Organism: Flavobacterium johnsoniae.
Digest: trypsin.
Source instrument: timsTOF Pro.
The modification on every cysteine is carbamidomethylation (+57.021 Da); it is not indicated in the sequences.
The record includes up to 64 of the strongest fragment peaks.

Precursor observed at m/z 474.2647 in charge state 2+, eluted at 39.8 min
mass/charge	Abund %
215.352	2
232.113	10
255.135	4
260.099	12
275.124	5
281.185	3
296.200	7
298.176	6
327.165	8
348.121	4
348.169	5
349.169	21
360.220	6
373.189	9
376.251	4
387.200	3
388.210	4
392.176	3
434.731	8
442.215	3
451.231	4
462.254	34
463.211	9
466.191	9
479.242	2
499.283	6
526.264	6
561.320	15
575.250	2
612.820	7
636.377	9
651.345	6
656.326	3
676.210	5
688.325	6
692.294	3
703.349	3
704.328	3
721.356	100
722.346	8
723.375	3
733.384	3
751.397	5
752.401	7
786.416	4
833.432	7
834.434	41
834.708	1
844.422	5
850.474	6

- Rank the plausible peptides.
  LICVISDK [0.99]

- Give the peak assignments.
  * 349.169 = y3
* 462.254 = y4
* 561.320 = y5
* 721.356 = y6
* 834.434 = y7
* 387.200 = b3
* 704.328 = y6-NH3
* 373.189 = ICV internal

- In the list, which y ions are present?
  y3, y4, y5, y6 and y7.

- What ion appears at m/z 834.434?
  m/z: 834.434 | Ion: y7 | Description: the last 7 residues (ICVISDK), charge 1+

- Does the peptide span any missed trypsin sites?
  Zero.

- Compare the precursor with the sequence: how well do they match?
  m/z calculated: 474.2652. Resulting error: -1.0 ppm.